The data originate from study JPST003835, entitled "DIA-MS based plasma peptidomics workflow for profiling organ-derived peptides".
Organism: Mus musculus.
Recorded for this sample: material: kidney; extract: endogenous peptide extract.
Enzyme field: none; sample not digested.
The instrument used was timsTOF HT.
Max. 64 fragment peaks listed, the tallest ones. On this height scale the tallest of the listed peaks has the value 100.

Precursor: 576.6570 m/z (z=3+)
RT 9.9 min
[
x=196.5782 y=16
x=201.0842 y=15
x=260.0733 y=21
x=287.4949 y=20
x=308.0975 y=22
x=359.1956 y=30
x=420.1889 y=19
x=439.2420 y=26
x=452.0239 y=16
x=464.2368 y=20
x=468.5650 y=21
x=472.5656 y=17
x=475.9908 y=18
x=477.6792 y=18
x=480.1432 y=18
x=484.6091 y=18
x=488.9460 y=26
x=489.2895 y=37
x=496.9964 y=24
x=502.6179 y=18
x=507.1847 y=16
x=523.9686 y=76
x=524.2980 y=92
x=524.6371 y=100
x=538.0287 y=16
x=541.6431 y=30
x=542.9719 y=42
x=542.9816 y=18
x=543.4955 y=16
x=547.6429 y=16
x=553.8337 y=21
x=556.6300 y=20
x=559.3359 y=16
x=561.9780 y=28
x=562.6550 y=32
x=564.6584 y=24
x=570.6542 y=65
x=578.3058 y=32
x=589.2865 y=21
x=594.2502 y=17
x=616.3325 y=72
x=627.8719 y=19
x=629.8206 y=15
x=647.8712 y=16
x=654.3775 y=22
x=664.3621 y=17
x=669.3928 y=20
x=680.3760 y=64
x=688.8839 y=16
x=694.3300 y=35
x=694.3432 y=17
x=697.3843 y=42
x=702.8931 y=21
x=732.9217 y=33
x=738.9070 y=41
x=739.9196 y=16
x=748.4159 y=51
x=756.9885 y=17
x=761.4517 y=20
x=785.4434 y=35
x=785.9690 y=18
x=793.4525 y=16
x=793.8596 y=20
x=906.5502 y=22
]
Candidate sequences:
  TGPIKPQAIKTEETKS - 99%
Modified residues: none
Molecular formula: C75H130N20O26
Theoretical neutral mass: 1726.9465 Da
Mass error: +1.5 ppm
Intensity explained: 44%
Bond coverage: 9 of 15
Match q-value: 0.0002
From protein: Protein PRRC2C (Prrc2c, Q3TLH4)
Taxon: Mus musculus
Precursor neutral mass: 1726.949 Da
Matched peaks:
| m/z | ion |
|---|---|
| 524.6371 | y14^3 13C2 |
| 524.2980 | y14^3 13C |
| 523.9686 | y14^3 |
| 616.3325 | y11^2 |
| 570.6542 | precursor-H2O^3 |
| 680.3760 | y12^2 |
| 542.9719 | y15^3 |
| 697.3843 | b13^2 |
| 738.9070 | b14-H2O^2 |
| 785.4434 | y14^2 |
| 694.3300 | y6 |
| 359.1956 | int. KTE |
| 906.5502 | b9 |
| 464.2368 | y4 |
| 688.8839 | b13-NH3^2 |
| 559.3359 | b11-H2O^2 |
| 793.4525 | b8 |